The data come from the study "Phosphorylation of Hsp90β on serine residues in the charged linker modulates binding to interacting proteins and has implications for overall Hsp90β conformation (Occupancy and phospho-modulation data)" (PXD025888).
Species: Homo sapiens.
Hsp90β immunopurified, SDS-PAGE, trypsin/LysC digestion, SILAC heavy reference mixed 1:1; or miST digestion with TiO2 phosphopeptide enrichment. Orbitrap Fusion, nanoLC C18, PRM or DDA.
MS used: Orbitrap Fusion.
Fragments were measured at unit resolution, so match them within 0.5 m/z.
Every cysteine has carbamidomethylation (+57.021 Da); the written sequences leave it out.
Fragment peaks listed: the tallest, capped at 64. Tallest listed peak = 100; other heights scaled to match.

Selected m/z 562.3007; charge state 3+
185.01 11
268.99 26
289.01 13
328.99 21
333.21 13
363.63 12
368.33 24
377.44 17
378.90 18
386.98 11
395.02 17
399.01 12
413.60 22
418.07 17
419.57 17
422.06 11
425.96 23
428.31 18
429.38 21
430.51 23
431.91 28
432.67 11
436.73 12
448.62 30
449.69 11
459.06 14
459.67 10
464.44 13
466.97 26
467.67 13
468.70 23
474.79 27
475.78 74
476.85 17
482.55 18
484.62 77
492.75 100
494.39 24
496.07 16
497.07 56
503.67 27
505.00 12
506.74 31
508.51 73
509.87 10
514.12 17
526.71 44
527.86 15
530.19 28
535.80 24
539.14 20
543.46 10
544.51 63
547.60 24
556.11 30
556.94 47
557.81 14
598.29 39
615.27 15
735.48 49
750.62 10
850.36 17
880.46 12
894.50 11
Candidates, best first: {"R(+10)R(+10)VEHHDHAVVSGR(+10)": "99%"}
Chemical formula: C50[13C]18H111N17[15N]12O20 | Theoretical neutral mass: 1683.8808 Da | Precursor error: -0.3 ppm | Matched intensity: 24% | Cleavages seen: 8 of 13 | Protein match: Apoptosis-inducing factor 1, mitochondrial (AIFM1, O95831)
Explained peaks: 185.01 is y1 +R(+10), 328.99 is y3 +SG, 428.31 is y4 +V, 598.29 is y6 +AV, 735.48 is y7 +H, 368.33 is y7²⁺, 850.36 is y8 +D, 425.96 is y8²⁺, 494.39 is y9²⁺ +H, 333.21 is b2 +R(+10)R(+10), 475.78 is b7²⁺, 544.51 is b8²⁺ +H